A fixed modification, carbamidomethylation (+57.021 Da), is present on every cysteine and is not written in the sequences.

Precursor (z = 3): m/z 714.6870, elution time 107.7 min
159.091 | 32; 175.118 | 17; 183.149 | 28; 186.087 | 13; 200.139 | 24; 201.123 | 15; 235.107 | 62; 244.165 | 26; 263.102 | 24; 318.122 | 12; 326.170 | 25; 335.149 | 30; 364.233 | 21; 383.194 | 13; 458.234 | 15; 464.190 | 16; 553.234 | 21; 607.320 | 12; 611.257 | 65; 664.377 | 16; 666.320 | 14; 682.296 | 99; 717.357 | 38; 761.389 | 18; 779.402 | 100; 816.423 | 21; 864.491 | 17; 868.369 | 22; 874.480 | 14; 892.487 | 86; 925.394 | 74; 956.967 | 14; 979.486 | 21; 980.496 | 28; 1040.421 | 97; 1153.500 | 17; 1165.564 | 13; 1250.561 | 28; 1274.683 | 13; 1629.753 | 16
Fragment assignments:
  175.118 y1
  335.149 y2
  464.190 y3
  611.257 y4
  682.296 y5
  868.369 y6
  925.394 y7
  1040.421 y8
  1153.500 y9
  1250.561 y10
  364.233 b3
  664.377 b6
  779.402 b7
  892.487 b8
  318.122 y2-NH3
  761.389 b7-H2O
  874.480 b8-H2O
  864.491 a8
  326.170 int DIP
  383.194 int PIDG
  159.091 imm(W)
Peptide: LLHTQADIPIDGWAFECR
ID confidence: firm
Mods: only the fixed ones
Mass error: +1.3 ppm
Bond coverage: 13 of 17
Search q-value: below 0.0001
From protein: propionyl-CoA carboxylase (MEDL_16822, A0A8S3R5Q7)
Residues: 315-332
Protein's organism: Mytilus edulis
Observed mass: 2141.039 Da

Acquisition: The sample derives from Mytilus edulis. Recorded for this sample: material: digestive gland mitochondria; extract: phosphoprotein enrichment; treatment: hypoxia-reoxygenation (10 min anoxia, 15 min reoxygenation). Protein cleavage by trypsin. Analysis was carried out on Q Exactive.